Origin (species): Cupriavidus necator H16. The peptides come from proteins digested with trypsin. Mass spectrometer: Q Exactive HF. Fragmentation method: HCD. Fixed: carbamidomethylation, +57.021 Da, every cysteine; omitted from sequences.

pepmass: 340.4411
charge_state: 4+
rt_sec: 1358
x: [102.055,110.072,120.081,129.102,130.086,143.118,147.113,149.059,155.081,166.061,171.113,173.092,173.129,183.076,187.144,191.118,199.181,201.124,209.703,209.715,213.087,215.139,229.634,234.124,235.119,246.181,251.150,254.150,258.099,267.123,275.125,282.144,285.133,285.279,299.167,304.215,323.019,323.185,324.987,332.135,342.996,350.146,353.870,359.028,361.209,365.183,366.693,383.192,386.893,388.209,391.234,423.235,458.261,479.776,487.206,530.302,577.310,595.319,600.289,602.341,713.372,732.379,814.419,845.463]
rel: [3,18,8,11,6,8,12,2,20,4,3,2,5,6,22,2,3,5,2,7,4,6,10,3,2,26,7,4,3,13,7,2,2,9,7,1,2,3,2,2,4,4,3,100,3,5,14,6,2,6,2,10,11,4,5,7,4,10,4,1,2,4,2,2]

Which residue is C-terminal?
K, lysine.

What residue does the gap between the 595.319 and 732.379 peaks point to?
Delta = 137.060; match: histidine (H) (residue mass 137.059).

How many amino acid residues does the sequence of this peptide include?
12 amino acid residues.

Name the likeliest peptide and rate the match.
  EAVTIIHHPDVK (very high, 99%)

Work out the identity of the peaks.
102.055  a1
110.072  immonium H
129.102  y1-18
130.086  y1-17
147.113  y1
173.092  a2
183.076  b2-18
229.634  y4(2+)
246.181  y2
282.144  b3-18
350.146  int(HPD)
353.870  y9(3+)
361.209  y3
366.693  y6(2+)
383.192  b4-18
386.893  y10(3+)
388.209  int(IHH)
423.235  y7(2+)
458.261  y4
479.776  y8(2+)
487.206  int(HHPD)
530.302  y9(2+)
577.310  y5-18
595.319  y5
732.379  y6
845.463  y7

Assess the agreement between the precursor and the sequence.
The mass error is -0.1 ppm, as the calculated m/z is 340.4411.

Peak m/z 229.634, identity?
m/z 229.634 is due to y4(2+), that is, the last 4 residues (PDVK), charge 2+.

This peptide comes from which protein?
3-methylmercaptopropionyl-CoA dehydrogenase (H16_A0816, Q0KDF8), residues 334 to 345 (other genes whose proteins hold it: 2).